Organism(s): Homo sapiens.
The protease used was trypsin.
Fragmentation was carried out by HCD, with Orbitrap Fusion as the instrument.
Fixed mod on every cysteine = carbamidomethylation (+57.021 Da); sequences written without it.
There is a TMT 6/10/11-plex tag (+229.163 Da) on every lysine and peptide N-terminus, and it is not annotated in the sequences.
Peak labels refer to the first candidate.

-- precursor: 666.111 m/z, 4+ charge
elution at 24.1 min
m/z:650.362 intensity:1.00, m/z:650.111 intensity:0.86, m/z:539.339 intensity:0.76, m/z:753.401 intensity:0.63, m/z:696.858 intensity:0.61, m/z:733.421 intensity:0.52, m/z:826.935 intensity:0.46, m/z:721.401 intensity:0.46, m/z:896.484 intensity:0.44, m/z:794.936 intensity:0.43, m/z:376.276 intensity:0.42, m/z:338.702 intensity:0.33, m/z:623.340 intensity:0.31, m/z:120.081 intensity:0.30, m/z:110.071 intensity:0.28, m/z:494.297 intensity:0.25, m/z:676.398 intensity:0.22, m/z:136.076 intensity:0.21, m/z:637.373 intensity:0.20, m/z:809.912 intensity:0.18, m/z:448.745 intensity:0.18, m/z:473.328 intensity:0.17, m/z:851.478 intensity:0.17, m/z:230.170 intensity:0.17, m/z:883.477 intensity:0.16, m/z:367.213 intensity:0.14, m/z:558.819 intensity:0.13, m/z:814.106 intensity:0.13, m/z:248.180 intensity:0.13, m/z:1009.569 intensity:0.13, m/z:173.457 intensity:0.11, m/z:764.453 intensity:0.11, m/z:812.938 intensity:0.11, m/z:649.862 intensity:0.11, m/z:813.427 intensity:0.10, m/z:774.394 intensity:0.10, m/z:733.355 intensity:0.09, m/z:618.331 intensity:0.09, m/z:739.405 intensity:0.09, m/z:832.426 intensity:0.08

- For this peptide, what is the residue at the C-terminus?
  Lysine, written K.

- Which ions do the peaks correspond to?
  immonium H = 110.071, immonium F = 120.081, immonium Y = 136.076, whole tag = 230.170, y3^2+ = 338.702, y4^2+ = 367.213, y1 = 376.276, y5^2+ = 448.745, b5^2+ = 494.297, y2 = 539.339, b6^2+ = 558.819, b7^2+ = 623.340, precursor-CH4SO^4+ = 650.111, precursor-CH4SO^4+ isotope = 650.362, y3 = 676.398, b8^2+ = 696.858, y4 = 733.421, b9^2+ = 753.401, b10^2+ = 826.935, b11^2+ = 883.477, y5 = 896.484, y6 = 1009.569

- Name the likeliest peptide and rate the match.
  TKPSDEEM[Oxidation]LFIYGHYK
Reliability: 0.99

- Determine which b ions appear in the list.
  b5, b6, b7, b8, b9, b10 and b11.